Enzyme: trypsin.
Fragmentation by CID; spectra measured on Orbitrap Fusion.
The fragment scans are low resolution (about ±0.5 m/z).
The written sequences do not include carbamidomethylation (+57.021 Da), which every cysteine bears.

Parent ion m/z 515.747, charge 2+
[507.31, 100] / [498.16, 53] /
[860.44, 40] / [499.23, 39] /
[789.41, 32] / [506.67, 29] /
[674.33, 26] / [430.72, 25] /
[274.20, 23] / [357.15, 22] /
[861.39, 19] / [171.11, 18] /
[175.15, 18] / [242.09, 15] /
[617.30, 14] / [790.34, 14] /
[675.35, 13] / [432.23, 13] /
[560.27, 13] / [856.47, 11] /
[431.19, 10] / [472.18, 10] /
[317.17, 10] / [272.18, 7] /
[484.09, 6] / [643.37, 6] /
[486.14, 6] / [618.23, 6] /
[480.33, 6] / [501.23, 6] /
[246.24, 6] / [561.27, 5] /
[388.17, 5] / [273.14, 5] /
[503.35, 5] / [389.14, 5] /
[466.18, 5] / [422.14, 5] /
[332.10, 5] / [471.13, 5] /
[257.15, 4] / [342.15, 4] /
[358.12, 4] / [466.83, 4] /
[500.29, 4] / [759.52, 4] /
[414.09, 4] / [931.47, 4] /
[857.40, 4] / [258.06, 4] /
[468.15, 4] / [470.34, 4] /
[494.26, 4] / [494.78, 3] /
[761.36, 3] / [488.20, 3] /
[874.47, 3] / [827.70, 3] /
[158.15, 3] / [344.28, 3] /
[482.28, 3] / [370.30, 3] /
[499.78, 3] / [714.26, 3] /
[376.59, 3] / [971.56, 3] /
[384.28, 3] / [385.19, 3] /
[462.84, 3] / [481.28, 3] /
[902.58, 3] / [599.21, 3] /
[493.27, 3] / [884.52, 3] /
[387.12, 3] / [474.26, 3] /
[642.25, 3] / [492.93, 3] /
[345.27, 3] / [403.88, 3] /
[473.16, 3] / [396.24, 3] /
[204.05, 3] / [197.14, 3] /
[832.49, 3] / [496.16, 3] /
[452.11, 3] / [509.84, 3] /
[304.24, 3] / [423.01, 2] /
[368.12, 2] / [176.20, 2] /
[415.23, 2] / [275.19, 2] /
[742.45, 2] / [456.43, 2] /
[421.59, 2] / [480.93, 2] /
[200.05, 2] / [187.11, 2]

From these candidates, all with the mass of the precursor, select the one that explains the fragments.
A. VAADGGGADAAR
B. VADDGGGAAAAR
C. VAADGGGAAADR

A fits best. b and y ions that find a matching peak: 21 for A, 12 for B and 18 for C.

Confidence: 0.99
Peak identities: 171.11 b2, 175.15 y1, 242.09 b3, 246.24 y2, 317.17 y3, 357.15 b4, 358.12 b4 iso1, 396.24 b5-H2O, 430.72 y10++, 432.23 y4, 471.13 b6, 503.35 y5, 506.67 precursor-H2O++, 560.27 y6, 561.27 y6 iso1, 617.30 y7, 618.23 y7 iso1, 674.33 y8, 675.35 y8 iso1, 714.26 b9, 789.41 y9, 790.34 y9 iso1, 856.47 b11, 857.40 b11 iso1, 860.44 y10, 861.39 y10 iso1, 931.47 y11